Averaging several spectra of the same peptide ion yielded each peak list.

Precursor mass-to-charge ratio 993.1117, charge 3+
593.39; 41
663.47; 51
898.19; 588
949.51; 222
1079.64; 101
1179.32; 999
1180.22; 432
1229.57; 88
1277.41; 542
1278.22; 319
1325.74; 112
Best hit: GLSS(ph)PVSNVEQFVIDDMMKTEEQEGK, probability 50%; GLS(ph)SPVSNVEQFVIDDMMKTEEQEGK, probability 10%; another sequence or form, probability 40%
Peak identities for the leading candidate: 1079.64 (y(9)), 1179.32 (y(20)^2), 1277.41 (y(22)^2), 593.39 (a(6)), 1325.74 (y(11) or b(12))

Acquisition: The sample was taken from Plasmodium falciparum. Fragmentation type: CID. Fragment tolerance: 0.5 m/z.